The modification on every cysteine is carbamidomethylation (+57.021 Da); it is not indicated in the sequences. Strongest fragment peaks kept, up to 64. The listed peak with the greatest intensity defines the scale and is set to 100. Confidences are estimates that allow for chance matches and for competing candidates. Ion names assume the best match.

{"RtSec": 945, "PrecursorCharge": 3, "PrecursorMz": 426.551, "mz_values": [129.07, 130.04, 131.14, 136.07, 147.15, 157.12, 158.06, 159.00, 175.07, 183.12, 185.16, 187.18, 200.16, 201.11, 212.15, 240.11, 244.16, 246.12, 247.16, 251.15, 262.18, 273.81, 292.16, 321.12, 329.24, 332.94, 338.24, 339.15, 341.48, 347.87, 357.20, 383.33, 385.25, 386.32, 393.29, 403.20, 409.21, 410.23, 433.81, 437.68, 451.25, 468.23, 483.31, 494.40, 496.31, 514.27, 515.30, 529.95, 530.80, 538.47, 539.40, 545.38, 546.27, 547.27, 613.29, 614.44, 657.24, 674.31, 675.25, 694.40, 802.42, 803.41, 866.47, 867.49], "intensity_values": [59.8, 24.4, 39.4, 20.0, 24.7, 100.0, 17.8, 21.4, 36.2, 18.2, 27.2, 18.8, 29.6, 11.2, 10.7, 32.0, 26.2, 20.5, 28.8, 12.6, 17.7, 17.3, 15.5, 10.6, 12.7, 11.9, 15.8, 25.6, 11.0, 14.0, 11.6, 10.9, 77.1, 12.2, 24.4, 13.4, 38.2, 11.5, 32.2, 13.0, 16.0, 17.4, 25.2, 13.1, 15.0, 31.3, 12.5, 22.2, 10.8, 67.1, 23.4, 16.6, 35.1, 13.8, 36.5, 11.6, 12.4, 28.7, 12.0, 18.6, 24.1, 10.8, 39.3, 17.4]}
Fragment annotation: imm Y at 136.07 | a2 or y1-H2O at 157.12 | y1 at 175.07 | b2 at 185.16 | y2-H2O at 244.16 | y2 at 262.18 | y4²⁺ at 273.81 | y3 at 409.21 | y3 M+1 at 410.23 | y7²⁺ at 483.31 | y4 at 546.27 | y5 at 674.31 | y5 M+1 at 675.25 | y6 at 802.42 | y6 M+1 at 803.41
Proposed peptide: AIQYQQHFSR, 99%
Modifications: none
Monoisotopic mass: 1276.6313 Da
Explained intensity: 29%
Cleavages seen: 8 of 9
Order not shown by the fragments: A1-I2

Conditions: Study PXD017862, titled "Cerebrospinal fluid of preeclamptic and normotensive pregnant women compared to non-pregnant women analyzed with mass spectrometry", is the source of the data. The sample was taken from Homo sapiens. Sample details: material: cerebrospinal fluid. Proteolysis: trypsin. Tandem mass spectra were obtained on Orbitrap Fusion Lumos. Fragment m/z values are accurate only to about 0.5.